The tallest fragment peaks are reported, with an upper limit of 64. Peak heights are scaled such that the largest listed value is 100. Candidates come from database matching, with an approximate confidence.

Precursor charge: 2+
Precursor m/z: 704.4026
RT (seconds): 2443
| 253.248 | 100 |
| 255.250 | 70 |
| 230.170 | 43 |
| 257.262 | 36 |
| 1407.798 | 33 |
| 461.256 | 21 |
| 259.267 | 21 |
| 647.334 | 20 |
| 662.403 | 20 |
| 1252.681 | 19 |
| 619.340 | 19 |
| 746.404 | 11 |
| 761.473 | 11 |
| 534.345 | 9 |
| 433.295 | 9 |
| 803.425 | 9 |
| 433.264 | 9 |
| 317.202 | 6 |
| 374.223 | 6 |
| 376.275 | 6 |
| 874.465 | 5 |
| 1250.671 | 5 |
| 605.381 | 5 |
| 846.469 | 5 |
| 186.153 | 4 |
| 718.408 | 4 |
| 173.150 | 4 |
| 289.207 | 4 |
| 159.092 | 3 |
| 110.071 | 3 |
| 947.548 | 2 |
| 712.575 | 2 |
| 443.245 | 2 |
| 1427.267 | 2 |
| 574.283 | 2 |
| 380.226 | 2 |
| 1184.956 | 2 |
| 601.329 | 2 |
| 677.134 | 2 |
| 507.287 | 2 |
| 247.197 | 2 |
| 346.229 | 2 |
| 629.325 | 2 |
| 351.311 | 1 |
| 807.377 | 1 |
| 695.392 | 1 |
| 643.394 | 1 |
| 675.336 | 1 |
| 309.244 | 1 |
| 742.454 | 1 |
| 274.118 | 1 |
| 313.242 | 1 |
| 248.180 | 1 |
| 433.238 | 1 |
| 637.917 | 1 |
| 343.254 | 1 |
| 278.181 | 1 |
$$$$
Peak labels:
y1 +K(tmt) 376.275
y2 +G 433.295
y3 +T 534.345
y4 +A 605.381
y5 +G 662.403
y6 +V 761.473
y7 +W 947.548
b1 +(tmt)-S 317.202
b2 +G 374.223
b3 +S 461.256
b4 +W 647.334
b5 +V 746.404
b6 +G 803.425
b7 +A 874.465
b3-H2O 443.245
b4-H2O 629.325
a1 289.207
a2 346.229
a3 433.264
a4 619.340
a5 718.408
a7 846.469
p-H2O^2 695.392
p 1407.798
imm. W 159.092
tag ion 230.170
Peptide candidates:
* (tmt)-SGSWVGATGK(tmt) (prob. 99%)
Chemical formula: C57[13C]8H104N14[15N]2O18
Error: -1.2 ppm
Backbone bonds with an ion: 9 of 9
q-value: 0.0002
Source protein: Glucose-6-phosphate isomerase (KIW84_011990, A0A9D5BGD5)
Species: Pisum sativum
Neutral mass: 1406.791 Da

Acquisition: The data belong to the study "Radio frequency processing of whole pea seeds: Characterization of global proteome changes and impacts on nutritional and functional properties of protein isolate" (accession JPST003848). The sample was obtained from Lathyrus oleraceus subsp. oleraceus. Sample details: material: seed protein isolate. Proteolytic enzyme: trypsin. The instrument was Q Exactive.